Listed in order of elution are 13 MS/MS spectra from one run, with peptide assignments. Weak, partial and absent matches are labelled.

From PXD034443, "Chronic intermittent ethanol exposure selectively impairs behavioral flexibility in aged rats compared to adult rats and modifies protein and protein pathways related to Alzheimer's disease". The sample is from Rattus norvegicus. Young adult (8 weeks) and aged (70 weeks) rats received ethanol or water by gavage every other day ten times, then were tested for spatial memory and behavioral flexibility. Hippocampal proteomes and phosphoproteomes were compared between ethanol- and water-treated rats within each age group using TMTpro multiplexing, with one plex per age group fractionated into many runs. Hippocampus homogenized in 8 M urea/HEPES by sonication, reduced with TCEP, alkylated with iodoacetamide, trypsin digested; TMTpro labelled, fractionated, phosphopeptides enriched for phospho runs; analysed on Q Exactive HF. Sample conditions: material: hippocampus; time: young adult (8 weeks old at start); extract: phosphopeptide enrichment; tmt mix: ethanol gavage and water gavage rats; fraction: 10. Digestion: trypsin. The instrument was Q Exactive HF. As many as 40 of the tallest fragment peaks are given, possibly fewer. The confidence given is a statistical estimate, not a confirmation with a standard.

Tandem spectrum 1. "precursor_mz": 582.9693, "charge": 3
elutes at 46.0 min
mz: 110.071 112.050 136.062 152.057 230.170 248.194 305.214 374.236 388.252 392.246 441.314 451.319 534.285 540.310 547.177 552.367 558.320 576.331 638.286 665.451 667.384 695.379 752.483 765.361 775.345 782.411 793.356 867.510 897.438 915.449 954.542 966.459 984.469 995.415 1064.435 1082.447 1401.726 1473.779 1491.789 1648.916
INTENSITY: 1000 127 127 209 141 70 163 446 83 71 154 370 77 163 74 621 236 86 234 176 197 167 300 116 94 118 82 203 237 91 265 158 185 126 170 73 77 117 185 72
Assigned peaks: 110.071 imm(H), 305.214 intact tag, 451.319 y1+, 552.367 y2+, 558.320 b3-H3PO4+, 638.286 b3-H2O+, 665.451 y3+, 695.379 b4-H3PO4+, 752.483 y4+, 765.361 a4+, 775.345 b4-H2O+, 782.411 b5-H3PO4+, 793.356 b4+, 867.510 y5+, 897.438 b6-H3PO4+, 954.542 y6+, 984.469 b7-H3PO4+, 995.415 b6+, 1064.435 b7-H2O+, 1082.447 b7+
Ranking: {"[TMTpro]-S[Phospho]PSHSDSLTK[TMTpro]": "90%", "[TMTpro]-SPS[Phospho]HSDSLTK[TMTpro]": "10%"}
The doubt is over which residue is modified.
Modified residues: a TMTpro tag on the N-terminus, phosphorylation on S1 and a TMTpro tag on K10; Calculated mass: 1745.8846 Da; Species: Rattus norvegicus; Stretches of unproven order: S1-H4

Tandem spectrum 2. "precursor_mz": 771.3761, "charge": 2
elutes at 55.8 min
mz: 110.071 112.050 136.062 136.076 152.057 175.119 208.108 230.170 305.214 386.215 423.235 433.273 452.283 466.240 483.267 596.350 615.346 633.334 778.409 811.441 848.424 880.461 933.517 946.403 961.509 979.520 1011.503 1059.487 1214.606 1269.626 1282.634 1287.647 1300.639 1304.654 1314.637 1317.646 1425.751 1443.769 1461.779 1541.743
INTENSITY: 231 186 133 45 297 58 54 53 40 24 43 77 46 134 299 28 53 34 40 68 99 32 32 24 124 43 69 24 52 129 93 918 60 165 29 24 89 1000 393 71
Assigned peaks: 175.119 y1+, 305.214 intact tag, 386.215 y3+, 433.273 b1+, 466.240 y4-NH3+, 483.267 y4+, 596.350 y5+, 633.334 b3-H3PO4+, 811.441 y8+, 848.424 b6-H3PO4+, 880.461 y9-H3PO4+, 946.403 b6+, 961.509 b7-H3PO4+, 1011.503 y10-H3PO4+, 1059.487 b7+, 1541.743 prec+
Ranking: {"[TMTpro]-QMS[Phospho]SGAIPPNR": "98%"}
Modified residues: a TMTpro tag on the N-terminus and phosphorylation on S3; Calculated mass: 1540.7394 Da; Species: Rattus norvegicus; Stretches of unproven order: M2-S3, S4-A6, P9-N10

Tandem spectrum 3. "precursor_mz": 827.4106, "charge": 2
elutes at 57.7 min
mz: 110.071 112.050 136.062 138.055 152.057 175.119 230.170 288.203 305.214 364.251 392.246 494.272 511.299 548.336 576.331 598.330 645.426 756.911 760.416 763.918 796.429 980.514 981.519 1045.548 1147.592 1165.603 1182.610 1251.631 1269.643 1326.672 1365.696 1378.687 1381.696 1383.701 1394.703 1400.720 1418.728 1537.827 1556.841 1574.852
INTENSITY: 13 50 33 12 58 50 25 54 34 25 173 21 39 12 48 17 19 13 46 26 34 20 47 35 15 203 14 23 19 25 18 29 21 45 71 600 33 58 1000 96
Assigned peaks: 175.119 y1+, 288.203 y2+, 305.214 intact tag, 364.251 a1+, 392.246 b1+, 511.299 y5-H3PO4+, 548.336 a3+, 576.331 b3+, 598.330 y6-H3PO4+, 760.416 b5+, 796.429 y8-H3PO4+, 980.514 y10-H3PO4+, 1045.548 b8+
Ranking: {"[TMTpro]-SPSPSPTSPGS[Phospho]LR": "95%"}
Modified residues: a TMTpro tag on the N-terminus and phosphorylation on S11; Calculated mass: 1652.8096 Da; Species: Rattus norvegicus; Stretches of unproven order: P2-S3, P4-S5, P6-S8, P9-S11

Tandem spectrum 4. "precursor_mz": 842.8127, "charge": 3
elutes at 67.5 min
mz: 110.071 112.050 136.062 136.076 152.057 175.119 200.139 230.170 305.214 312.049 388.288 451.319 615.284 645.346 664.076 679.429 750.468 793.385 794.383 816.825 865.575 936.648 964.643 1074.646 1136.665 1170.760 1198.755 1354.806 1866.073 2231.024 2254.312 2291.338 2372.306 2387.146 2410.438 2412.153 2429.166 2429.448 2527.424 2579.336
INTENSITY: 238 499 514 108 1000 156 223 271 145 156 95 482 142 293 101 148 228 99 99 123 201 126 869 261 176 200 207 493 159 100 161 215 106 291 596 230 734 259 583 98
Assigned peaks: 110.071 imm(H), 305.214 intact tag, 451.319 y1+, 679.429 y3+, 750.468 y4+, 865.575 b3+, 936.648 a4+, 964.643 b4+, 1074.646 y7+, 1170.760 a6+, 1198.755 b6+, 1354.806 b8-H3PO4+
Ranking: {"[TMTpro]-K[TMTpro]GAVPHSS[Phospho]PNLAEVK[TMTpro]": "85%", "[TMTpro]-K[TMTpro]GAVPHS[Phospho]SPNLAEVK[TMTpro]": "15%"}
The doubt is over which residue is modified.
Modified residues: a TMTpro tag on the N-terminus, a TMTpro tag on K1, phosphorylation on S8 and a TMTpro tag on K15; Calculated mass: 2525.4189 Da; Species: Rattus norvegicus; Stretches of unproven order: K1-A3, P5-H6, S7-S8, P9-L11, E13-V14

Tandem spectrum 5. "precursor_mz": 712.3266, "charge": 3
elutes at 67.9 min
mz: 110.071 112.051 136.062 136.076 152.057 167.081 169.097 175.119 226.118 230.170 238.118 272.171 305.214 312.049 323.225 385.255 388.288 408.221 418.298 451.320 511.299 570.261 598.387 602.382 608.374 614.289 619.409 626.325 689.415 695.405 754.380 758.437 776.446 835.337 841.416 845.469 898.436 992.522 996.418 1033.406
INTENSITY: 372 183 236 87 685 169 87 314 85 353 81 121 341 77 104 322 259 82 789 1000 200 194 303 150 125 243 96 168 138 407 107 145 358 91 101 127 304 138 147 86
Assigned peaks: 175.119 y1+, 305.214 intact tag, 385.255 y3+, 418.298 b1+, 511.299 y5-H3PO4+, 602.382 b3+, 626.325 y6-H3PO4+, 689.415 b4+, 754.380 y7-H3PO4+, 758.437 b5-H2O+, 776.446 b5+, 835.337 y7-NH3+, 841.416 y8-H3PO4+, 845.469 b6-H2O+, 898.436 y9-H3PO4+, 992.522 b7+, 996.418 y9+
Ranking: {"[TMTpro]-LPSSSSEM[Oxidation]GSQDGS[Phospho]PLR": "99%"}
Modified residues: a TMTpro tag on the N-terminus, oxidation on M8 and phosphorylation on S14; Calculated mass: 2133.9574 Da; Species: Rattus norvegicus; Stretches of unproven order: P2-S3, S6-E7, G9-S14, P15-L16

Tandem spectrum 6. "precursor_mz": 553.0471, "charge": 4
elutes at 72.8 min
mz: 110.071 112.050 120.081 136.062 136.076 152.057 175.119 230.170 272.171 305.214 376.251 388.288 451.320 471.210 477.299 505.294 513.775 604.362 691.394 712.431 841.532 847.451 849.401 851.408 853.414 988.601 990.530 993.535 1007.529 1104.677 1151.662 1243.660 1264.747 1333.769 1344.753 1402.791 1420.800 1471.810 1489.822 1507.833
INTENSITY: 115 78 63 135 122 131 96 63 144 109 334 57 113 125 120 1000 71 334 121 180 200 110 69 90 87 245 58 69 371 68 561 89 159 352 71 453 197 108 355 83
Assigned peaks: 110.071 imm(H), 120.081 imm(F), 136.076 imm(Y), 175.119 y1+, 272.171 y2+, 305.214 intact tag, 376.251 b1+, 477.299 a2+, 505.294 b2+, 604.362 b3+, 691.394 b4+, 841.532 y4+, 847.451 b6-H3PO4+, 988.601 y5+, 1151.662 y6+, 1264.747 y7+, 1333.769 y8-H3PO4+, 1420.800 y9-H3PO4+, 1507.833 y10-H3PO4+
Ranking: {"[TMTpro]-AEVSSS[Phospho]IYFHK[TMTpro]PR": "70%", "[TMTpro]-AEVSS[Phospho]SIYFHK[TMTpro]PR": "25%"}
The doubt is over which residue is modified.
Species: Rattus norvegicus

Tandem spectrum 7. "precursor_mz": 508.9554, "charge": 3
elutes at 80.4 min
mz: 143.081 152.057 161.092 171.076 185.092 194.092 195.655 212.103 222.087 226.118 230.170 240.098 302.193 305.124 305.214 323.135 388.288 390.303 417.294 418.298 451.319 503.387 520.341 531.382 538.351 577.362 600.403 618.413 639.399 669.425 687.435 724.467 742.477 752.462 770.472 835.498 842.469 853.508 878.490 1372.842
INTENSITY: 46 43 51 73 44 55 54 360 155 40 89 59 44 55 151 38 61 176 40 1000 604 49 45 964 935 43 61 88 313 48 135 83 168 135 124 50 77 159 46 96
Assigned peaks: 305.214 intact tag, 390.303 a1+, 418.298 b1+, 451.319 y1+, 503.387 a2+, 520.341 y2-H2O+, 531.382 b2+, 538.351 y2+, 600.403 b3-H2O+, 618.413 b3+, 639.399 y3+, 687.435 b4-H3PO4+
Ranking: {"[TMTpro]-ILSS[Phospho]TTSK[TMTpro]": "70%", "[TMTpro]-ILSST[Phospho]TSK[TMTpro]": "25%"}
The doubt is over which residue is modified.
Species: Rattus norvegicus

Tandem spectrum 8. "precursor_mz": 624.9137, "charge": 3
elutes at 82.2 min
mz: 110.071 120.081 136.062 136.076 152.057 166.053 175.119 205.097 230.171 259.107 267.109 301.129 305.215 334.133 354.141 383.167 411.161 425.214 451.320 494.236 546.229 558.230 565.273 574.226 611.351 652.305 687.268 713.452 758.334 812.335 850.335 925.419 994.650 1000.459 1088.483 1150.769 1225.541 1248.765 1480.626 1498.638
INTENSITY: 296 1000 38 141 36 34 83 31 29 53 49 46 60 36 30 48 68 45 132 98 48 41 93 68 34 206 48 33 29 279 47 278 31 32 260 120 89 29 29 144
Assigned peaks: 110.071 imm(H), 120.081 imm(F), 136.076 imm(Y), 175.119 y1+, 205.097 FG internal, 259.107 b2-H2O+, 267.109 EH internal, 301.129 HY internal, 354.141 SEH internal, 411.161 GSEH internal, 425.214 y3+, 494.236 y4-H3PO4+, 565.273 y5-H3PO4+, 652.305 y6-H3PO4+, 687.268 b6+, 812.335 y7-H3PO4+, 850.335 b7+, 925.419 y8-H3PO4+, 1088.483 y9-H3PO4+, 1225.541 y10-H3PO4+, 1498.638 y13-H3PO4+
Ranking: {"[Acetyl]-SFGSEHYLC[Carbamidomethyl]SAS[Phospho]SYR": "95%"}
Modified residues: acetylation on the N-terminus, carbamidomethylation on C9 and phosphorylation on S12; Calculated mass: 1871.7186 Da; Species: Rattus norvegicus; Stretches of unproven order: S1-H6, L8-S12, S13-Y14

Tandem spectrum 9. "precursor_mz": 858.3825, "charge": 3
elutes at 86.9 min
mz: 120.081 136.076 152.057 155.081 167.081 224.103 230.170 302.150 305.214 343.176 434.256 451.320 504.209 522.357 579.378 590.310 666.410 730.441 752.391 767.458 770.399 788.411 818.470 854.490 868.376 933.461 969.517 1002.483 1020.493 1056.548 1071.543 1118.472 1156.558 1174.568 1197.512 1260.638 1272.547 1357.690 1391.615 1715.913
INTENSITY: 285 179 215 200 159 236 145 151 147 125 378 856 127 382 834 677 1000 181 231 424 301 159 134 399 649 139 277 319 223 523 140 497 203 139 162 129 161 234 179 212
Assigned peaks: 120.081 imm(F), 136.076 imm(Y), 155.081 PG internal, 302.150 PGF internal, 305.214 intact tag, 434.256 b1+, 451.320 y1+, 504.209 PGFSD internal, 522.357 y2+, 579.378 y3+, 590.310 b3-H3PO4+, 666.410 y4+, 767.458 y5+, 788.411 b5-H3PO4+, 854.490 y6+, 868.376 b5-H2O+, 969.517 y7+, 1056.548 y8+, 1118.472 b7-H3PO4+, 1260.638 y10+, 1272.547 b9-H3PO4+, 1357.690 y11+
Ranking: {"[TMTpro]-ESS[Phospho]PTYS[Phospho]PGFSDSTSGAK[TMTpro]": "80%", "[TMTpro]-ES[Phospho]SPTYS[Phospho]PGFSDSTSGAK[TMTpro]": "10%"}
The doubt is over which residue is modified.
Species: Rattus norvegicus

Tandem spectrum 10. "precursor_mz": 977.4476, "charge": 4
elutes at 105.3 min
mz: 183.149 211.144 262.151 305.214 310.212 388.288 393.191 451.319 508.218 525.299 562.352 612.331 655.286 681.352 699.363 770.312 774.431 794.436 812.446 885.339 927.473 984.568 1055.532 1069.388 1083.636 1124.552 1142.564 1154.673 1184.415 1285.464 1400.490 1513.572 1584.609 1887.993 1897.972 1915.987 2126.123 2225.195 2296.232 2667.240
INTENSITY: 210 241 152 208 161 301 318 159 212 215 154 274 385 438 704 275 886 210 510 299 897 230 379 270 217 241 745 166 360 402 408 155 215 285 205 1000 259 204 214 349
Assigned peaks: 183.149 PL-CO internal, 211.144 PL internal, 262.151 y2+, 305.214 intact tag, 310.212 PLV internal, 393.191 y3+, 508.218 y4+, 525.299 b2+, 562.352 EK[TMTpro] internal, 612.331 b3+, 655.286 y5+, 681.352 b4-H2O+, 699.363 b4+, 770.312 y6+, 774.431 PDEK[TMTpro] internal, 794.436 b5-H2O+, 812.446 b5+, 885.339 y7+, 927.473 b6+, 984.568 PDEK[TMTpro]PL internal, 1055.532 b7+, 1069.388 y9-H3PO4+, 1124.552 b8-H2O+, 1142.564 b8+, 1184.415 y10-H3PO4+, 1285.464 y11-H3PO4+, 1400.490 y12-H3PO4+, 1513.572 y13-H3PO4+, 1584.609 y14-H3PO4+, 1887.993 a12+, 1897.972 b12-H2O+, 1915.987 b12+, 2126.123 b14+, 2225.195 b15+, 2296.232 b16+, 2667.240 y21-H3PO4+
Ranking: {"[TMTpro]-GYSSLDQSPDEK[TMTpro]PLVALDTDS[Phospho]DDDFDMSR": "99%"}
Modified residues: a TMTpro tag on the N-terminus, a TMTpro tag on K12 and phosphorylation on S21; Calculated mass: 3905.7687 Da; Species: Rattus norvegicus; Stretches of unproven order: G1-Y2, P9-K12, P13-L14, L17-D22, S28-R29

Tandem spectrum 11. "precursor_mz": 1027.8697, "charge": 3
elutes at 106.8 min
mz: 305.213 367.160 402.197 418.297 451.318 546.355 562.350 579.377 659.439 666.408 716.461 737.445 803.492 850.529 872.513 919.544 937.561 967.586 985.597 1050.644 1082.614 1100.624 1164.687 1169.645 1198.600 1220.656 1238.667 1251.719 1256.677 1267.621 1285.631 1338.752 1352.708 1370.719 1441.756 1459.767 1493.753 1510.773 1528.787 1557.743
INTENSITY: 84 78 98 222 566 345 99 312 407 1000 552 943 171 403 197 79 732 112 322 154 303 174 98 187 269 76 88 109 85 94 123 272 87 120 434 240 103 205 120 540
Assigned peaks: 305.213 intact tag, 402.197 SSNL internal, 418.297 b1+, 451.318 y1+, 546.355 b2+, 562.350 y2-NH3+, 579.377 y2+, 659.439 b3+, 666.408 y3+, 716.461 b4+, 737.445 y4+, 803.492 b5+, 850.529 y5+, 872.513 b6-H3PO4+, 919.544 y6-H2O+, 937.561 y6+, 985.597 b7-H3PO4+, 1050.644 y7+, 1100.624 b8-H3PO4+, 1164.687 y8+, 1198.600 b8+, 1251.719 y9+, 1267.621 b9-H2O+, 1285.631 b9+, 1338.752 y10+, 1459.767 b12-H3PO4+, 1557.743 b12+
Ranking: {"[TMTpro]-LQLGSS[Phospho]LDSSNASVSSNLSLASQK[TMTpro]": "95%"}
Modified residues: a TMTpro tag on the N-terminus, phosphorylation on S6 and a TMTpro tag on K24; Calculated mass: 3080.5888 Da; Species: Rattus norvegicus; Stretches of unproven order: S6-D8, S10-A12, S13-V14

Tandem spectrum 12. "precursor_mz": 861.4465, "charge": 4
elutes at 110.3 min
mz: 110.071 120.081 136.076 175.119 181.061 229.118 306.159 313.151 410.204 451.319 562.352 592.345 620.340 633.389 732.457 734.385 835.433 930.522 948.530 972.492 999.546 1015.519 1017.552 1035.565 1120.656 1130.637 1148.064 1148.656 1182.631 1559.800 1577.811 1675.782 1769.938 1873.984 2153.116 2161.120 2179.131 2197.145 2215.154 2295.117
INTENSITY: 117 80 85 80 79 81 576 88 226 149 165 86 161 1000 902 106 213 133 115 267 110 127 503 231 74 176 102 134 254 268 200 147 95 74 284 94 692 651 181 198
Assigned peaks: 110.071 imm(H), 175.119 y1+, 229.118 VE internal, 306.159 y2+, 313.151 PSQ internal, 410.204 PPSQ internal, 562.352 b3+, 620.340 PPSQPL internal, 633.389 b4+, 732.457 b5+, 734.385 y6+, 835.433 y7+, 930.522 b7-H2O+, 948.530 b7+, 972.492 y8+, 1017.552 b8-H2O+, 1035.565 b8+, 1120.656 a9+, 1130.637 b9-H2O+, 1148.064 y21++, 1148.656 b9+, 1182.631 y10+, 1577.811 y15-H3PO4+, 1675.782 y15+, 2197.145 y21-H3PO4+, 2295.117 y21+
Ranking: {"[TMTpro]-SLGAVESSLPPSQPLPAGTS[Phospho]PIHTSLLDMR": "80%", "[TMTpro]-SLGAVESSLPPSQPLPAGT[Phospho]SPIHTSLLDMR": "10%"}
The doubt is over which residue is modified.

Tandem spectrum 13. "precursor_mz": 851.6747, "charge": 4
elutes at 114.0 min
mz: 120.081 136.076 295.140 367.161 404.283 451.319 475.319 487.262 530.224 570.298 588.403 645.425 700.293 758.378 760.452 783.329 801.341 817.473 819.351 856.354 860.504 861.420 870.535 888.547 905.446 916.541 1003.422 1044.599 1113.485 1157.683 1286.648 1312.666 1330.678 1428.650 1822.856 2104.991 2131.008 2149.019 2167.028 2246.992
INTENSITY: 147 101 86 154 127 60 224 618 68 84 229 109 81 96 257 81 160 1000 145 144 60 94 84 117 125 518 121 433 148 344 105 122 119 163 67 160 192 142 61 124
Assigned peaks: 120.081 imm(F), 136.076 imm(Y), 367.161 PPGD internal, 404.283 b1+, 475.319 b2+, 487.262 y5+, 530.224 PPGDY internal, 570.298 y6-H3PO4+, 588.403 b3+, 645.425 b4+, 758.378 y8-H3PO4+, 760.452 b5+, 817.473 b6+, 856.354 y8+, 888.547 a7+, 905.446 y9-H3PO4+, 916.541 b7+, 1003.422 y9+, 1044.599 b8+, 1157.683 b9+, 1330.678 y14-H3PO4+, 1428.650 y14+, 2149.019 y22-H3PO4+, 2246.992 y22+
Ranking: {"[TMTpro]-VALGDGVQLPPGDYSTTPGGTLFSTT[Phospho]PGGTR": "85%"}
Modified residues: a TMTpro tag on the N-terminus and phosphorylation on T26; Calculated mass: 3402.6669 Da; Species: Rattus norvegicus; Stretches of unproven order: P10-T17, P18-L22, S24-T26, P27-R31